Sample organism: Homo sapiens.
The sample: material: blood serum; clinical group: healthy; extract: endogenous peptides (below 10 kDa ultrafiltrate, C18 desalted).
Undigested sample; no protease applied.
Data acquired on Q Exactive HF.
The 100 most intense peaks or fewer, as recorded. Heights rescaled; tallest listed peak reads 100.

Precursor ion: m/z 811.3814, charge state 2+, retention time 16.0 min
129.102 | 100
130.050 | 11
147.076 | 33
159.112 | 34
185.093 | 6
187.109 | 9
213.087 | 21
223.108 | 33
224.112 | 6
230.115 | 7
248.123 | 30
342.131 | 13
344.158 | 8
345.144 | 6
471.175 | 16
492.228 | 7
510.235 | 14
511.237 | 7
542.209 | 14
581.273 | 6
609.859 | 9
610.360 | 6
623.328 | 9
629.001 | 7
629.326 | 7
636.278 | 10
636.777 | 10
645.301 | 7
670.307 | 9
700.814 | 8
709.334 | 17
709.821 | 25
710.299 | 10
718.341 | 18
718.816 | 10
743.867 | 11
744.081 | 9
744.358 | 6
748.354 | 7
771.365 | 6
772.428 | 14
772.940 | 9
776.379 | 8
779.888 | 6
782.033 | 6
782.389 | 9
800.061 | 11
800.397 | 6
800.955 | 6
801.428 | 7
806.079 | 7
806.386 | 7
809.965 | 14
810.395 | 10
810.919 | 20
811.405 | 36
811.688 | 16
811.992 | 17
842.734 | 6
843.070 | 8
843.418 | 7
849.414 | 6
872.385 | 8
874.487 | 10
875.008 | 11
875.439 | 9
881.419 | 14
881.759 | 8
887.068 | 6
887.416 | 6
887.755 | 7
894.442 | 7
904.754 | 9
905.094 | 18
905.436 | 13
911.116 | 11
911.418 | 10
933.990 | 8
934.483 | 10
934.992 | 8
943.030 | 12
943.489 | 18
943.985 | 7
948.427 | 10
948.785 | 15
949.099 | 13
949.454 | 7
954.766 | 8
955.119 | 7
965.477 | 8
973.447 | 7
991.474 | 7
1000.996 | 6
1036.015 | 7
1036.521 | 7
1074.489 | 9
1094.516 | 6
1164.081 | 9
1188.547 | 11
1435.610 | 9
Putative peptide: SVPDEEAKTTTTNTQ (very strong, 99%)
PTMs: none; Chemical formula: C65H108N18O30; Explained intensity: 26%; Taxon: Homo sapiens; Precursor neutral mass: 1620.748 Da; Order taken from the database: S1-V2, P3-E5, K8-N13
Assigned peaks: 130.05 -> y1-NH3+ | 147.08 -> y1+ | 159.11 -> a2+ | 187.11 -> b2+ | 230.12 -> y2-H2O+ | 248.12 -> y2+ | 342.13 -> PDE internal | 344.16 -> y3-H2O+ | 345.14 -> y3-NH3+ | 510.24 -> b5-H2O+ | 511.24 -> b5-H2O+ iso1 | 542.21 -> PDEEA internal | 709.33 -> y13-H2O++ | 709.82 -> y13-NH3++ | 710.30 -> b7-H2O+ | 718.34 -> y13++ | 748.35 -> y7-H2O+ | 894.44 -> y8+ | 948.43 -> y9-NH3+ | 965.48 -> y9+ | 1094.52 -> y10+ | 1435.61 -> y13+